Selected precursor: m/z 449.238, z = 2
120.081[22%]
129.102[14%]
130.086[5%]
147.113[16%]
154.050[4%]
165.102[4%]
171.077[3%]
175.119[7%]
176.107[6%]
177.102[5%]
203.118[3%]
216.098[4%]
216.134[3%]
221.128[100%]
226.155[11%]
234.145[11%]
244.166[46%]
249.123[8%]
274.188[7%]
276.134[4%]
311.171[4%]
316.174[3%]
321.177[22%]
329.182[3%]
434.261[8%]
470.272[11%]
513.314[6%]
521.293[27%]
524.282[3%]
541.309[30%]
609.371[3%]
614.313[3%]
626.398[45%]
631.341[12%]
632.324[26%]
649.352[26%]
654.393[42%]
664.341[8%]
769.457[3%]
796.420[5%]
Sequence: TFQSLSSK (0.99)
Bonds covered: 7 of 7
Protein match: Cilia- and flagella-associated protein 300 (CFAP300, Q9BRQ4)
Protein's organism: Homo sapiens
Measured neutral mass: 896.461 Da
Order not fixed by the main ion series: none
What each peak is:
120.081[22%] "Imm-F"
129.102[14%] "y1-H2O+"
130.086[5%] "y1-NH3+"
147.113[16%] "y1+"
154.050[4%] "?"
165.102[4%] "?"
171.077[3%] "?"
175.119[7%] "?"
176.107[6%] "?"
177.102[5%] "?"
203.118[3%] "?"
216.098[4%] "int QS"
216.134[3%] "y2-H2O+"
221.128[100%] "a2+"
226.155[11%] "?"
234.145[11%] "y2+"
244.166[46%] "?"
249.123[8%] "b2+"
274.188[7%] "?"
276.134[4%] "int FQ"
311.171[4%] "int QSL-H2O"
316.174[3%] "y6-H2O++"
321.177[22%] "y3+"
329.182[3%] "int QSL"
434.261[8%] "y4+"
470.272[11%] "?"
513.314[6%] "?"
521.293[27%] "y5+"
524.282[3%] "?"
541.309[30%] "?"
609.371[3%] "?"
614.313[3%] "?"
626.398[45%] "?"
631.341[12%] "y6-H2O+"
632.324[26%] "y6-NH3+"
649.352[26%] "y6+"
654.393[42%] "?"
664.341[8%] "?"
769.457[3%] "?"
796.420[5%] "y7+"

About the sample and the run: Species of origin: Homo sapiens. Digested with trypsin. Peptides were fragmented with HCD.